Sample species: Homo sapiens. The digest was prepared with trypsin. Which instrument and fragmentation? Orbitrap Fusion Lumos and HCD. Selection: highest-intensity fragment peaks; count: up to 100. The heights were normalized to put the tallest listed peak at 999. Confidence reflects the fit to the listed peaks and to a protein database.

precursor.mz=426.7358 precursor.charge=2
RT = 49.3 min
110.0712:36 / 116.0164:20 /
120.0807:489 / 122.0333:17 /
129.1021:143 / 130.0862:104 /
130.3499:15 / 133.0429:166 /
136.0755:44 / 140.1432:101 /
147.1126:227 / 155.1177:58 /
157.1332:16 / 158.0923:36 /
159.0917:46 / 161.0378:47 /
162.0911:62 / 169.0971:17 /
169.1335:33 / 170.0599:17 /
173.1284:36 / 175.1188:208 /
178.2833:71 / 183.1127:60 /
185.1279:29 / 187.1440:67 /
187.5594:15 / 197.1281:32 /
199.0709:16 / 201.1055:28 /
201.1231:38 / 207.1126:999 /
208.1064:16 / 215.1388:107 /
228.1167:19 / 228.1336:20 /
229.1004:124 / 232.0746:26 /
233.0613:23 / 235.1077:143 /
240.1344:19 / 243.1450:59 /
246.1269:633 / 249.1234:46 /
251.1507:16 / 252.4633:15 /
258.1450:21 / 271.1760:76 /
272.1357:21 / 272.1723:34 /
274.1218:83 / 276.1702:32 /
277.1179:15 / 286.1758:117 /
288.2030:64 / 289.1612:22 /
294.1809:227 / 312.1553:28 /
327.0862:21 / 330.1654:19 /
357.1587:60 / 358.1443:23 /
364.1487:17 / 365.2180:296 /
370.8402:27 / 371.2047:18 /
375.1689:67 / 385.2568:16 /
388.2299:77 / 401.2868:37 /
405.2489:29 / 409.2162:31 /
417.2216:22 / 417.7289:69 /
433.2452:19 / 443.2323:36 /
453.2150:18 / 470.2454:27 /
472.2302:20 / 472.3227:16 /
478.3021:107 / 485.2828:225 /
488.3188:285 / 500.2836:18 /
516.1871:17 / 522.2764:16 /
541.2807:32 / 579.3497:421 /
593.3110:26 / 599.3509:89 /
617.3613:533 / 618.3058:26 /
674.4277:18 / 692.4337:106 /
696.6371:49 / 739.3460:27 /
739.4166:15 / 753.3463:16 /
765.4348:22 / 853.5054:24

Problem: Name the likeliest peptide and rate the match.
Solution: C[Carbamidomethyl]LTIAFK
Probability: 99%
Could also be: none

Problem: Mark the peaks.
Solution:
immonium F: 120.0807
y1-H2O: 129.1021
y1-NH3: 130.0862
a1: 133.0429
y1: 147.1126
a2: 246.1269
b2: 274.1218
y2-H2O: 276.1702
int TIA: 286.1758
y2: 294.1809
b3-H2O: 357.1587
y3: 365.2180
b3: 375.1689
p-H2O(2+): 417.7289
int TIAF: 433.2452
b4-H2O: 470.2454
y4: 478.3021
b5-H2O: 541.2807
y5: 579.3497
y6-H2O: 674.4277
y6: 692.4337

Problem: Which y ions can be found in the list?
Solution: y1, y2, y3, y4, y5 and y6.